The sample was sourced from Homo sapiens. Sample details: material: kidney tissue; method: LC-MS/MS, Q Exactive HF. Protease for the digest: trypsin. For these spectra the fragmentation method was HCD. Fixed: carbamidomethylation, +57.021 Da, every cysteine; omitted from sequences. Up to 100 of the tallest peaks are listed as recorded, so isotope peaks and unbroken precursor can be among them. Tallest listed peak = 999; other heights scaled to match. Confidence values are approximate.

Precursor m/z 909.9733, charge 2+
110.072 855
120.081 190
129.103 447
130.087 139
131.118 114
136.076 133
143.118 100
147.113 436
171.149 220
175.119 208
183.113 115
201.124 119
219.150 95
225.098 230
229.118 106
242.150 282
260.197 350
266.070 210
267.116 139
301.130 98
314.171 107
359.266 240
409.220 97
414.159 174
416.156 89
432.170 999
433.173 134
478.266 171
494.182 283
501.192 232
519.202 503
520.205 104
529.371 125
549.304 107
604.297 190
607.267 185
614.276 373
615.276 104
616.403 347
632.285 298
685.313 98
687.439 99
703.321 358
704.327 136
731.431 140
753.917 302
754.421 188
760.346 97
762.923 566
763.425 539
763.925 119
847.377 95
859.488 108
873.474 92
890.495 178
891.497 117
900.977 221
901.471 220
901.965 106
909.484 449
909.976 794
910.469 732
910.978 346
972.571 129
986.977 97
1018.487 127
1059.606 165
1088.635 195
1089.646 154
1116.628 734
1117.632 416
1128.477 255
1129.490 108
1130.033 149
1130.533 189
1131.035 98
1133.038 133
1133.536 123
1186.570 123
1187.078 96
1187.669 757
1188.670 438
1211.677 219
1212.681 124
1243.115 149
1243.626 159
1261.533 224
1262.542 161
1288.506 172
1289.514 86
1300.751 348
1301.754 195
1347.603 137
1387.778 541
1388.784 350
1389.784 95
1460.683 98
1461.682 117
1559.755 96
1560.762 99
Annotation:
y1 147.11
y2 260.20
y3 359.27
y5 529.37
y6 616.40
y7 731.43
y8 859.49
y9 972.57
y10 1059.61
y11 1116.63
y12 1187.67
y13 1300.75
y14 1387.78
y15++ 762.92
b3 432.17
b4 519.20
b5 632.29
b6 703.32
b7 760.35
b8 847.38
b13 1347.60
b14 1460.68
b15 1559.76
y1-H2O 129.10
y1-NH3 130.09
y15-H2O++ 753.92
b3-H2O 414.16
b4-H2O 501.19
b5-H2O 614.28
b6-H2O 685.31
a2 267.12
prec-H2O++ 900.98
prec++ 909.98
SL-H2O internal 183.11
SL internal 201.12
HS internal 225.10
LQ internal 242.15
YH internal 301.13
HSLA internal 409.22
immonium H 110.07
immonium Y 136.08
b3 13C 433.17
b4 13C 520.21
b5-H2O 13C 615.28
b6 13C 704.33
y15-H2O++ 13C 754.42
y15++ 13C 763.43
y15++ 13C2 763.93
prec-H2O++ 13C 901.47
prec-H2O++ 13C2 901.97
y11 13C 1117.63
y12 13C 1188.67
y13 13C 1301.75
y14 13C 1388.78
y14 13C2 1389.78
b14 13C 1461.68
b15 13C 1560.76
First choice: MYHSLAGSLQDSGIVLK
Probability: 99%
PTMs: none
Theoretical neutral mass: 1817.9346 Da
Explained intensity: 68%
Organism: Homo sapiens
Observed mass: 1817.932 Da
Order not fixed by the main ion series: M1-Y2